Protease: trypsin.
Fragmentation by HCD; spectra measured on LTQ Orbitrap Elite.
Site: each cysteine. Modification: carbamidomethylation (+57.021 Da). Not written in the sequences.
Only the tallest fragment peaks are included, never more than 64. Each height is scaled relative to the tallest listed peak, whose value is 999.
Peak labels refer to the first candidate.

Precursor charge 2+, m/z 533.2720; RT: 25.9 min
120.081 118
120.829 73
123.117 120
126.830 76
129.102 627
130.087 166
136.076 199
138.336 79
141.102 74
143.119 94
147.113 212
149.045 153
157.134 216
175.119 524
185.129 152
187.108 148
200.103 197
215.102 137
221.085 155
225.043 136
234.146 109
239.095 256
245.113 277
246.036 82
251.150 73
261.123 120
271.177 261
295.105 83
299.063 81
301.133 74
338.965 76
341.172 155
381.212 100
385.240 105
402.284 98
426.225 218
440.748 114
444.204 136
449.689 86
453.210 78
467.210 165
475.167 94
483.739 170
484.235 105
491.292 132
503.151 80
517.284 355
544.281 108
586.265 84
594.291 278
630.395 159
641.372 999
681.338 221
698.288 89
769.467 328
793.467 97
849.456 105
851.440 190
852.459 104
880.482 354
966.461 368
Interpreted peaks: 147.113 -> y_1 +K, 234.146 -> y_2 +S, 381.212 -> y_3 +F, 544.281 -> y_4 +Y, 681.338 -> y_5 +H, 341.172 -> y_5++, 851.440 -> y_7 +GL, 426.225 -> y_7++, 966.461 -> y_8 +D, 483.739 -> y_8++, 215.102 -> b_2 +VD, 129.102 -> y_1-H2O, 130.087 -> y_1-NH3, 187.108 -> a_2, 120.081 -> F immonium, 136.076 -> Y immonium
Putative IDs:
1. VDGLHYFSK (99%)
Mods: none; Formula: C50H72N12O14; Share of listed intensity explained: 30%; Measured neutral mass: 1064.529 Da